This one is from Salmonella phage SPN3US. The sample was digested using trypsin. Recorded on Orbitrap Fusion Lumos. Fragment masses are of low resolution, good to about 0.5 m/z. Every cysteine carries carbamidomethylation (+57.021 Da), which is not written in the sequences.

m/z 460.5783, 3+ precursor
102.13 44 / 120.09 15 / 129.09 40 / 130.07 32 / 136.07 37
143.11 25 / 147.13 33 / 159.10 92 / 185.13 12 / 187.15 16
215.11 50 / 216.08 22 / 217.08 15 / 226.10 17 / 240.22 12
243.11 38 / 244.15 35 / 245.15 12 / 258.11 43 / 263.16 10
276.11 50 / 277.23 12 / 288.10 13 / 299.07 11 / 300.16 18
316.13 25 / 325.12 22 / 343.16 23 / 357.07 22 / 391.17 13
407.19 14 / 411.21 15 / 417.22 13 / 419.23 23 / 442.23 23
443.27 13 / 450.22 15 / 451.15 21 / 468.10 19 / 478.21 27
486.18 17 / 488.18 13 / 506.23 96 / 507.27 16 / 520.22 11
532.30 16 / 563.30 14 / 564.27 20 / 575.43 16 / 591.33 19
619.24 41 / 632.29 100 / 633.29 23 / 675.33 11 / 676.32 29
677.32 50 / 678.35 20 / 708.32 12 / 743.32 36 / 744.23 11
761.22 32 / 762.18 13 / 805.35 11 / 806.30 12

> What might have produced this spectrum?
DKVYLEGLWEK (0.99)

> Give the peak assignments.
129.09 is y(1)-18, 136.07 is immonium Y, 147.13 is y(1), 159.10 is immonium W, 226.10 is b(2)-18, 276.11 is y(2), 288.10 is y(4)(2+), 325.12 is b(3)-18, 343.16 is b(3), 478.21 is a(4), 488.18 is b(4)-18, 506.23 is b(4), 507.27 is b(4)+i, 575.43 is y(4), 619.24 is b(5), 632.29 is y(5), 633.29 is y(5)+i, 761.22 is y(6), 762.18 is y(6)+i, 805.35 is b(7)

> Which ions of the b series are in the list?
b3, b4, b5 and b7.

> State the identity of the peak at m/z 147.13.
m/z 147.13 is labelled y(1), which refers to the last residue (K), charge 1+.

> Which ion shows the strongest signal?
m/z 632.29 is due to y(5), that is, the last 5 residues (GLWEK), charge 1+.